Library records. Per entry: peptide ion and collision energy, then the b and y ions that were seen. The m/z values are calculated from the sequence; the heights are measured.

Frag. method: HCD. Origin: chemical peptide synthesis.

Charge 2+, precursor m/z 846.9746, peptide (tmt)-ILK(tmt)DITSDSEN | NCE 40
133.0608|243 "y1",262.1034|27 "y2",
343.2543|891 "b1",456.3383|378 "b2",
521.3572|297 "b5^2",571.8811|243 "b6^2",
615.3971|81 "b7^2",672.9106|999 "b8^2",
716.4266|162 "b9^2",780.9479|81 "b10^2",
813.5963|54 "b3",928.6232|216 "b4",
1041.7073|27 "b5"

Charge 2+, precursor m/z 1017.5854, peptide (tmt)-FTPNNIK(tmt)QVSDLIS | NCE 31
377.2386|220 "b1",478.2863|350 "b2",
637.3871|110 "b7^2",689.3820|20 "b4",
701.4164|180 "b8^2",750.9506|300 "b9^2",
778.9459|20 "y12^2",794.4666|130 "b10^2",
829.4697|20 "y13^2",851.9800|999 "b11^2",
908.5221|659 "b12^2",916.5090|50 "b6",
965.0641|659 "b13^2",1118.6619|40 "y8",
1273.7668|10 "b7",1556.8845|30 "y12"

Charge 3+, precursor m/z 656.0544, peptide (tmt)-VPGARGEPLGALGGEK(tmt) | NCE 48
329.2386|999 "b1",355.7292|90 "b5^2",
376.2757|400 "y1",384.2399|30 "b6^2",
426.2914|20 "b2",448.7612|80 "b7^2",
483.3128|140 "b3",497.2876|30 "b8^2",
505.3183|80 "y2",554.3500|130 "b4",
562.3398|130 "y3",582.3403|80 "b10^2",
617.8589|30 "b11^2",619.3613|410 "y4",
702.9117|10 "b13^2",732.4453|120 "y5",
742.4252|30 "y13^2",803.4824|50 "y6",
819.4623|70 "y15^2",860.5039|130 "y7",
896.5151|40 "b7",973.5880|20 "y8",
1070.6407|50 "y9",1106.6520|10 "b9"

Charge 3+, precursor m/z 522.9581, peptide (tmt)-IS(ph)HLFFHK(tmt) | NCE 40
257.1710|849 "y2^2",324.1594|240 "b3^2",
330.7052|310 "y3^2",343.2543|100 "b1",
376.2757|999 "y1",380.7014|100 "b4^2",
404.2394|170 "y4^2",454.2357|30 "b5^2",
460.7814|60 "y5^2",510.2526|20 "b2",
513.3347|899 "y2",529.3109|10 "y6^2",
647.3115|90 "b3",660.4031|490 "y3",
760.3956|50 "b4",807.4715|230 "y4",
907.4641|10 "b5",920.5555|30 "y5"

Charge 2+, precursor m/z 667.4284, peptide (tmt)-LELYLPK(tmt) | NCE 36
343.2543|220 "b1",376.2757|170 "y1",
472.2969|380 "b2",473.3285|999 "y2",
585.3809|280 "b3",586.4125|240 "y3",
748.4443|480 "b4",861.5283|390 "b5",
991.6025|90 "y6"

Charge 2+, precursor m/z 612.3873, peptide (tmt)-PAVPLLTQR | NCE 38
175.1190|410 "y1",303.1775|60 "y2",
398.2601|609 "b2",404.2252|40 "y3",
497.3285|999 "b3",517.3093|60 "y4",
594.3813|40 "b4",707.4653|420 "b5",
727.4461|629 "y6",820.5494|110 "b6",
826.5145|90 "y7",897.5516|70 "y8",
921.5970|60 "b7"

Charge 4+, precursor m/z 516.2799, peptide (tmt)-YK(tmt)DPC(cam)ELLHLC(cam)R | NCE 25
175.1190|93 "y1",293.1499|350 "y4^2",
335.1496|62 "y2",349.6920|93 "y5^2",
406.2340|124 "y6^2",433.2628|999 "b3^2",
448.2337|288 "y3",481.7892|93 "b4^2",
538.9620|175 "b9^3",561.8045|124 "b5^2",
576.6567|31 "b10^3",585.2926|577 "y4",
599.2970|711 "y9^2",626.3258|834 "b6^2",
630.0002|51 "b11^3",682.8679|669 "b7^2",
698.3766|216 "y5",739.4099|391 "b8^2",
811.4607|62 "y6",940.5033|41 "y7"

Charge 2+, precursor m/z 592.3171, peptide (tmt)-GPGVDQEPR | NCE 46
175.1190|430 "y1",272.1717|999 "y2",
287.1917|220 "b1",401.2143|20 "y3",
441.2659|240 "b3",529.2729|320 "y4",
540.3343|170 "b4",644.2998|30 "y5",
655.3613|430 "b5",783.4199|100 "b6",
800.3897|30 "y7",897.4424|50 "y8",
912.4624|40 "b7"